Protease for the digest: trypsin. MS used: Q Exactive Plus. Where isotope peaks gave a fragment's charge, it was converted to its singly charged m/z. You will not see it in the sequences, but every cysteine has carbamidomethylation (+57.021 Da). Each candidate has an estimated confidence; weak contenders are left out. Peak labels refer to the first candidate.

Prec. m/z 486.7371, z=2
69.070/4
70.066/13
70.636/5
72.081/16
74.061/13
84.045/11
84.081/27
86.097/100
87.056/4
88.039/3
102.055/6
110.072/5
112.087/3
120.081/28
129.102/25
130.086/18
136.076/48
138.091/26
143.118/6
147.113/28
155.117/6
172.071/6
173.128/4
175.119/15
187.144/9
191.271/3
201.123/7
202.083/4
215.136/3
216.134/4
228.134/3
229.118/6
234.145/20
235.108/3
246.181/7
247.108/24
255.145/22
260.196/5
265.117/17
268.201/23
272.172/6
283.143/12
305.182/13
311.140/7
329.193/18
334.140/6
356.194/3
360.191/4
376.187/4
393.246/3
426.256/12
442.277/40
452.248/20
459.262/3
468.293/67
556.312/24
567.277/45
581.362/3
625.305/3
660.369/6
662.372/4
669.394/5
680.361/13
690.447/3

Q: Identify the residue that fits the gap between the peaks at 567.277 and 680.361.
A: For a gap of 113.084, the match is leucine or isoleucine (L/I), with residue mass 113.084.

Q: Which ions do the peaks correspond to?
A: 86.097 = imm(L/I), 136.076 = imm(Y), 567.277 = y5, 147.113 = y1, 120.081 = imm(F), 84.081 = imm(K-NH3), 129.102 = y1-H2O, 452.248 = y4, 234.145 = y2, 130.086 = y1-NH3, 265.117 = a2, 305.182 = y3, 680.361 = y6, 84.045 = imm(E-H2O), 102.055 = a1, 334.140 = DFA internal, 216.134 = y2-H2O, 376.187 = IDF internal, 88.039 = imm(D)

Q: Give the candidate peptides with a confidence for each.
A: {"EYIDFASK": "confident"}